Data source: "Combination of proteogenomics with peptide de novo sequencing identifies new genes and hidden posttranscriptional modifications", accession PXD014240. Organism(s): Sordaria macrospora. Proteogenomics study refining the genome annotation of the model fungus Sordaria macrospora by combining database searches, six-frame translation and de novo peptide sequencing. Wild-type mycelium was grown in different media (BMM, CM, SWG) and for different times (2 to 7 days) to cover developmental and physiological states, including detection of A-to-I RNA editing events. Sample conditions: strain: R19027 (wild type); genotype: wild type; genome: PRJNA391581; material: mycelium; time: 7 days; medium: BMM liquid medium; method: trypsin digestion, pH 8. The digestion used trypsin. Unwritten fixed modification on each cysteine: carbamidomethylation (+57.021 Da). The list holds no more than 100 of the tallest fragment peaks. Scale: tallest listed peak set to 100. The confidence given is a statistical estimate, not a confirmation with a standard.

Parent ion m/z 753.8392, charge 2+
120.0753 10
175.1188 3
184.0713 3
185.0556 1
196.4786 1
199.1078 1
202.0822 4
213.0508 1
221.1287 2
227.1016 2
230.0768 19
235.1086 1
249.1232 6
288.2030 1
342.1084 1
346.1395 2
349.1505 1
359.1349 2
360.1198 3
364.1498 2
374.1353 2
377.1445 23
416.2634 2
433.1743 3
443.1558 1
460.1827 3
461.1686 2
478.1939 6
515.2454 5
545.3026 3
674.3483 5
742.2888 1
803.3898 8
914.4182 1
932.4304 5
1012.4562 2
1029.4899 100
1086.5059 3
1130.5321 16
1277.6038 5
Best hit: NDFTPEEEEQIR (confident)
PTMs: none
Formula: C63H95N17O26
Monoisotopic mass: 1505.6634 Da
Explained intensity: 90%
Bond coverage: 10 of 11
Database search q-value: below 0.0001
Taxon: Sordaria macrospora
Termini: one end was not made by the enzyme
Marked peaks:
175.12: y1
199.11: TP internal
202.08: a2
213.05: b2-NH3
221.13: FT-CO internal
227.10: PE internal
230.08: b2
249.12: FT internal
288.20: y2
346.14: DFT-H2O internal
349.15: a3
359.13: b3-H2O
360.12: b3-NH3
364.15: DFT internal
377.14: b3
416.26: y3
460.18: b4-H2O
461.17: b4-NH3
478.19: b4
515.25: y8++
545.30: y4
674.35: y5
742.29: PEEEEQ internal
803.39: y6
914.42: y7-H2O
932.43: y7
1012.46: y8-NH3
1029.49: y8
1130.53: y9
1277.60: y10